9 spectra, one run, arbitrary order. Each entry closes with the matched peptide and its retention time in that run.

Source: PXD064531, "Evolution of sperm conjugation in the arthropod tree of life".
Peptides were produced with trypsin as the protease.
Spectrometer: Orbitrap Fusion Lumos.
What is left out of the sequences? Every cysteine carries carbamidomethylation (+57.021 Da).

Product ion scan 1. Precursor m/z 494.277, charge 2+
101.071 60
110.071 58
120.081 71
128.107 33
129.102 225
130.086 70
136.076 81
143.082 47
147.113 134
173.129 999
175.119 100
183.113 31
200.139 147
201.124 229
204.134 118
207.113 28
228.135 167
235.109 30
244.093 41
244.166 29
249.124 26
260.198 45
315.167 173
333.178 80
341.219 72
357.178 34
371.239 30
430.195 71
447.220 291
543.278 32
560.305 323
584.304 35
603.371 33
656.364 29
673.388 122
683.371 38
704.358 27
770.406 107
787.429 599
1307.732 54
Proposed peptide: TVNIINEGK
Certainty: near certain, 99%
Peak assignments: y1 147.113, y2 204.134, y3 333.178, y4 447.220, y5 560.305, y6 673.388, y7 787.429, b2 201.124, b3 315.167, y1-H2O 129.102, y1-NH3 130.086, y4-NH3 430.195, y5-NH3 543.278, y6-NH3 656.364, y7-NH3 770.406, b2-H2O 183.113, a2 173.129, internal NI-CO 200.139, internal NI 228.135, internal NE 244.093, internal NII 341.219, internal INE 357.178
tR = 46.1 min

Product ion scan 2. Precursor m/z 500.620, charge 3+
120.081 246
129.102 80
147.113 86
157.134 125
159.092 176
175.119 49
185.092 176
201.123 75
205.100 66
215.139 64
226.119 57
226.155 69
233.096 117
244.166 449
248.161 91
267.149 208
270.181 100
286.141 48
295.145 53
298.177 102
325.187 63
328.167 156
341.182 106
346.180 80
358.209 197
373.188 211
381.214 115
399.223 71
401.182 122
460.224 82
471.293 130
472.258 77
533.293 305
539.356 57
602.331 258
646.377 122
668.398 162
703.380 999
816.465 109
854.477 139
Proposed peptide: KPISLEWIGDITK
Certainty: near certain, 99%
Peak assignments: y1 147.113, y2 248.161, y5 533.293, y5 2+ 267.149, y6 646.377, b2 226.155, b5 539.356, b5 2+ 270.181, b6 668.398, b7 854.477, y1-H2O 129.102, internal IGD 286.141, internal PIS 298.177, internal IGDI 399.223, imm(W) 159.092
tR = 87.8 min

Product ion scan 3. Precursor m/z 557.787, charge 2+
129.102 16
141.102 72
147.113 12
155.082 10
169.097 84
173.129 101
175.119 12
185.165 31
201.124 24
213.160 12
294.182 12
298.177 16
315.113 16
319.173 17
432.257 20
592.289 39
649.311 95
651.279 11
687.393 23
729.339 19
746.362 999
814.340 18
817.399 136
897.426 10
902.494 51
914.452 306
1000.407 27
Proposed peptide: SLPAPGCISGR
Certainty: near certain, 99%
Peak assignments: y1 175.119, y3 319.173, y4 432.257, y5 592.289, y6 649.311, y7 746.362, y8 817.399, y9 914.452, b2 201.124, b3 298.177, y7-NH3 729.339, y9-NH3 897.426, a2 173.129, internal PA-CO 141.102, internal PG 155.082, internal PA 169.097, internal PGC 315.113
tR = 52.5 min

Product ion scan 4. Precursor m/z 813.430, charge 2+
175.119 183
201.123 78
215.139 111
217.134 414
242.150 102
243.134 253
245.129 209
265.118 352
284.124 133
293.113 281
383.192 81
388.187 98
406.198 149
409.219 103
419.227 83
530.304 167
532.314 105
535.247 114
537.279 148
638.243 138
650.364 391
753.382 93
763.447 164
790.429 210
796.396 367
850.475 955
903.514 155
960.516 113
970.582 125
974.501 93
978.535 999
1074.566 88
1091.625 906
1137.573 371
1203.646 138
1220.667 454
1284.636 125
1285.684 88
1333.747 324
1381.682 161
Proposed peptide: EYLELQSIIQSFR
Certainty: near certain, 99%
Peak assignments: y1 175.119, y3 409.219, y4 537.279, y5 650.364, y6 763.447, y7 850.475, y8 978.535, y9 1091.625, y10 1220.667, y11 1333.747, b2 293.113, b3 406.198, b4 535.247, y8-H2O 960.516, y10-NH3 1203.646, b3-H2O 388.187, a2 265.118, internal SI 201.123, internal LE-CO 215.139, internal LQ 242.150, internal LE 243.134
tR = 112.0 min

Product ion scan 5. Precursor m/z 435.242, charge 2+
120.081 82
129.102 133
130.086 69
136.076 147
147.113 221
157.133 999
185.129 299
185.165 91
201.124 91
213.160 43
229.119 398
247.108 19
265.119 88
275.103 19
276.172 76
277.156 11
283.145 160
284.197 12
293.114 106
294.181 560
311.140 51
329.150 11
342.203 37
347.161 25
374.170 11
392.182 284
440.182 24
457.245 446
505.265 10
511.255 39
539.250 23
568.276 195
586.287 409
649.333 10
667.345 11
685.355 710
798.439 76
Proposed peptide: ALVEYFK
Certainty: near certain, 99%
Peak assignments: y1 147.113, y2 294.181, y3 457.245, y4 586.287, y5 685.355, y6 798.439, b2 185.129, b3 284.197, y1-H2O 129.102, y1-NH3 130.086, y2-H2O 276.172, y2-NH3 277.156, y4-H2O 568.276, y5-H2O 667.345, a2 157.133, internal LV-CO 185.165, internal VE-CO 201.124, internal LV 213.160, internal VE 229.119, internal EY-CO 265.119, internal EY-H2O 275.103, internal YF-CO 283.145, internal EY 293.114, internal YF 311.140, internal LVE 342.203, internal VEY-H2O 374.170, internal VEY 392.182, internal EYF 440.182, internal LVEY 505.265, internal VEYF 539.250, imm(F) 120.081, imm(Y) 136.076
tR = 66.1 min

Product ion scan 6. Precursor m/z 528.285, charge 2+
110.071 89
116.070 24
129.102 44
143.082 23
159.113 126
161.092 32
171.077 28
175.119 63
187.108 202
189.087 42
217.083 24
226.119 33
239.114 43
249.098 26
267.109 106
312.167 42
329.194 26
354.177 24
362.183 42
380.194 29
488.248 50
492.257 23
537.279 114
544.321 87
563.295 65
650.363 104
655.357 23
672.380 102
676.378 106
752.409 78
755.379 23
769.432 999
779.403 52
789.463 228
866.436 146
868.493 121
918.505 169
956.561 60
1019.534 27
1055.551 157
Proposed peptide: HEILAYPGR
Certainty: near certain, 99%
Peak assignments: y1 175.119, y3 329.194, y4 492.257, y5 563.295, y6 676.378, y7 789.463, y8 918.505, b2 267.109, b3 380.194, y3-NH3 312.167, b2-H2O 249.098, b3-H2O 362.183, a2 239.114, imm(H) 110.071
Apparently also in the isolation window: STSEISFQR [z=2] - b2 189.087, y4 537.279, y5 650.363, y6 779.403, y7 866.436
tR = 48.5 min

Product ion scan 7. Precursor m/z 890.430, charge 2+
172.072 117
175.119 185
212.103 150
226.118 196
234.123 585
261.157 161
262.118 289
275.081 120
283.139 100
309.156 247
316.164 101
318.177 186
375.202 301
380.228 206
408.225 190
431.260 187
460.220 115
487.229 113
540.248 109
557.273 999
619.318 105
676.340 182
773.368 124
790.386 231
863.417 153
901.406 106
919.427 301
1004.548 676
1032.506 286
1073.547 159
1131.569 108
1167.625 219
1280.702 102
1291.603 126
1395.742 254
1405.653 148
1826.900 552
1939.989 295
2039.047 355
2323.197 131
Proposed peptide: NFLNCVIENGGMLGNK
Certainty: near certain, 99%
Peak assignments: y2 261.157, y3 318.177, y4 431.260, y6 619.318, y7 676.340, y8 790.386, y9 919.427, y9 2+ 460.220, y10 1032.506, y11 1131.569, y12 1291.603, y13 1405.653, b2 262.118, b3 375.202, y8-NH3 773.368, y9-H2O 901.406, a2 234.123, internal LNCV 487.229
tR = 94.8 min

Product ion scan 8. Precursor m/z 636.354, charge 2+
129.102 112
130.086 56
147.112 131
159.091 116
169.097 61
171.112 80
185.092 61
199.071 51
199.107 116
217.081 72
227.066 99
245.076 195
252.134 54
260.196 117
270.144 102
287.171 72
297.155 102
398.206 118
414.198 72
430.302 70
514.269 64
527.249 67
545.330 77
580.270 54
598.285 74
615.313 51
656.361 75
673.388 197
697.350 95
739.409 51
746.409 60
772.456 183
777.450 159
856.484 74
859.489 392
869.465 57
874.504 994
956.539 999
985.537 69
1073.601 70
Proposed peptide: TPAQPPYGVTLK
Certainty: near certain, 99%
Peak assignments: y1 147.112, y2 260.196, y7 777.450, y8 874.504, y10 1073.601, b2 199.107, b3 270.144, b4 398.206, y1-H2O 129.102, y1-NH3 130.086, y8-H2O 856.484, y9-NH3 985.537, b3-H2O 252.134, a2 171.112, internal PAQ 297.155, internal PPYGV 514.269, internal PPYGVT 615.313
Apparently also in the isolation window: EDAPSVQDAVLK [z=2] - b2 245.076, y4 430.302, y5 545.330, y6 673.388, y7 772.456, y8 859.489, y9 956.539
tR = 61.1 min

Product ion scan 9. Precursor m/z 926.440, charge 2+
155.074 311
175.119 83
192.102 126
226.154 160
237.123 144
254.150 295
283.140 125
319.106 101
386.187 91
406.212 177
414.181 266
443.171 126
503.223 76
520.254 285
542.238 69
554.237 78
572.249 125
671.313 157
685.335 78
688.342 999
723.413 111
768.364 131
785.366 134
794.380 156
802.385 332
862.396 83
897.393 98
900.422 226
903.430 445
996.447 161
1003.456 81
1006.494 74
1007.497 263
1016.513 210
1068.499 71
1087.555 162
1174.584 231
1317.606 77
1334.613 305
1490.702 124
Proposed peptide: YTPGVCSALTNPANCVK
Certainty: near certain, 99%
Peak assignments: y3 406.212, y4 520.254, y6 688.342, y7 802.385, y8 903.430, y9 1016.513, y10 1087.555, y11 1174.584, y12 1334.613, y14 1490.702, y15 2+ 794.380, y4-NH3 503.223, y6-NH3 671.313, y7-NH3 785.366, a2 237.123, internal PGV 254.150, internal NPA 283.140, internal CSA 319.106, internal PGVC 414.181, internal PANC 443.171, internal PANCV 542.238, internal PGVCSA 572.249
tR = 67.1 min